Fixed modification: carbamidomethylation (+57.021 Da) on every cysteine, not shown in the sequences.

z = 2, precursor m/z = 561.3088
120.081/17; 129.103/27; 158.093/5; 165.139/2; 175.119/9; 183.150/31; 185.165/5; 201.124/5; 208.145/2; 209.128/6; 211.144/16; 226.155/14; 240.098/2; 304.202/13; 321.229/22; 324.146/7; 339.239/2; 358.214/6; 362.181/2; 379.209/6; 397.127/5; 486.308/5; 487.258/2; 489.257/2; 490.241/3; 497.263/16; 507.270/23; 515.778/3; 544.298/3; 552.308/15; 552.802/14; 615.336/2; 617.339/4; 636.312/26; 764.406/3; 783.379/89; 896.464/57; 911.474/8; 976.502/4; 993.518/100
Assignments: 993.518 [y8]; 783.379 [y6]; 896.464 [y7]; 183.150 [int(PL-CO)]; 636.312 [y5]; 507.270 [y4]; 321.229 [b3-H2O]; 120.081 [immonium F]; 211.144 [int(PL)]; 497.263 [y8(2+)]; 552.308 [parent-H2O(2+)]; 226.155 [b2]; 552.802 [parent-NH3(2+)]; 175.119 [y1]; 379.209 [y3]; 358.214 [int(PLF)]; 209.128 [b2-NH3]; 158.093 [y1-NH3]; 486.308 [b4]; 490.241 [y4-NH3]; 489.257 [y4-H2O]; 362.181 [y3-NH3]; 339.239 [b3]; 208.145 [b2-H2O]; 487.258 [int(PLFE)]
Best match: KPLFEQFGR 50%; or KPIFEQFGR 50%
The I/L forms fit the peaks equally well.

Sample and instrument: Species of origin: Homo sapiens. Ions fragmented via HCD.